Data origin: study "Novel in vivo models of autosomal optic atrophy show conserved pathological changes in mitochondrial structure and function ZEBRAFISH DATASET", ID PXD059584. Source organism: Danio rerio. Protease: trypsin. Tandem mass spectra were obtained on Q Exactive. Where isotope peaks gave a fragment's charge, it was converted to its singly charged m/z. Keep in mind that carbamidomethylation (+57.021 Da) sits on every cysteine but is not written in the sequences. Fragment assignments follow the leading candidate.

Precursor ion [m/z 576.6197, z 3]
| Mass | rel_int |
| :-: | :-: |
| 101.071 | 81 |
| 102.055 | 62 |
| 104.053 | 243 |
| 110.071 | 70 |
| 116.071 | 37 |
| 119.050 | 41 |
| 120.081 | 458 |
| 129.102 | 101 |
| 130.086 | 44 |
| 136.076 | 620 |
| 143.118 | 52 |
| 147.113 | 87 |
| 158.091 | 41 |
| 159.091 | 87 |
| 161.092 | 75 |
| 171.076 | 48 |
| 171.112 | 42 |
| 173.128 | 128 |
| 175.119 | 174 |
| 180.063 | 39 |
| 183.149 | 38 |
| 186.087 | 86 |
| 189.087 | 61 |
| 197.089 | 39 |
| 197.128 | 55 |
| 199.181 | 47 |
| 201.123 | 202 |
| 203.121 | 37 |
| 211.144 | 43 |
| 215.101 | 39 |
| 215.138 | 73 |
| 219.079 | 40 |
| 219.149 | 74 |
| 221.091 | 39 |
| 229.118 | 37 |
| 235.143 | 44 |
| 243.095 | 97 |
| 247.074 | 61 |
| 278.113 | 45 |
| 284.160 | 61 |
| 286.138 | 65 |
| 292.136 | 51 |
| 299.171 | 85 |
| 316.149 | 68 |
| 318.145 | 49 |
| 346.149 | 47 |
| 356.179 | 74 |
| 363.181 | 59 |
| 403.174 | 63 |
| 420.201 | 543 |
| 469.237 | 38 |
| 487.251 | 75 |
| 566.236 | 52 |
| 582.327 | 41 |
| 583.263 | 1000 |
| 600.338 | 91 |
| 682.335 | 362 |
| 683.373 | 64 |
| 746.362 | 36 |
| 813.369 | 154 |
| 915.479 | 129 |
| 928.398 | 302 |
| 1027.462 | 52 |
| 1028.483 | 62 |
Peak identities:
ion	m/z
y1	175.119
y3	363.181
y4	420.201
y5	583.263
y5^2+	292.136
y6	682.335
y7	813.369
y8	928.398
y9	1027.462
b2	189.087
b5	487.251
b6	600.338
b9	915.479
y1-17	158.091
y3-17	346.149
y4-17	403.174
y5-17	566.236
b2-18	171.076
b3-18	284.160
b5-18	469.237
b6-18	582.327
b7-18	683.373
a2	161.092
internal IG-28	143.118
internal IG	171.112
internal SI-28	173.128
internal GQ	186.087
internal IT-18	197.128
internal SI	201.123
internal VD	215.101
internal IT	215.138
internal DM-28	219.079
internal YG	221.091
internal DM	247.074
internal YGG	278.113
internal IGQ	299.171
internal TVD	316.149
Q immonium	101.071
M immonium	104.053
Y immonium	136.076
Best candidate: TSIGQITVDMVYGGMR, probability 0.99
PTMs: none; Chemical formula: C73H122N20O24S2; Monoisotopic mass: 1726.8382 Da; Bonds covered: 11 of 15; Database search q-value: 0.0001; Order taken from the database: T1-S2, I3-Q5, G14-M15